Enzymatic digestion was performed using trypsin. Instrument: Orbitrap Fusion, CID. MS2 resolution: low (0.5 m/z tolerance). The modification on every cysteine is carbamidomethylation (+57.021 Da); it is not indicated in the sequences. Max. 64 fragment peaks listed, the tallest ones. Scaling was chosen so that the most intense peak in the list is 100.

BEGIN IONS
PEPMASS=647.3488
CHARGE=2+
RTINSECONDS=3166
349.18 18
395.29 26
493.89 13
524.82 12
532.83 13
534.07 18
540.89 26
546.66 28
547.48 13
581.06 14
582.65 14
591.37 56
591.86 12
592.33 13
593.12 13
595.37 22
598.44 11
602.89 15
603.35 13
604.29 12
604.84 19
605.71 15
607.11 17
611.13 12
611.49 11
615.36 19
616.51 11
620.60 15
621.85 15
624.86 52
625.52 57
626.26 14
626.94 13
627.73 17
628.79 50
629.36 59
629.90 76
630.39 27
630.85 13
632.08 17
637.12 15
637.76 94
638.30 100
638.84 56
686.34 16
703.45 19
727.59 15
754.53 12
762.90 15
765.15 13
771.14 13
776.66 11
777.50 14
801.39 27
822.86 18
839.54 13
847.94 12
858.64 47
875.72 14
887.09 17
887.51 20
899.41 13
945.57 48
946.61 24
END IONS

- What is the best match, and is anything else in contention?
  * NSFSGPIPVTFK (confident)

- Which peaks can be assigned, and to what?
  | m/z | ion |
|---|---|
| 395.29 | y3 |
| 591.37 | y5 |
| 858.64 | y8 |
| 945.57 | y9 |
| 349.18 | b3 |
| 703.45 | b7 |
| 899.41 | b9 |
| 686.34 | b7-NH3 |
| 638.30 | p-H2O²⁺ |
| 946.61 | y9 iso1 |

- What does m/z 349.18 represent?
  The annotation at m/z 349.18 is b3, which stands for the first 3 residues (NSF), charge 1+.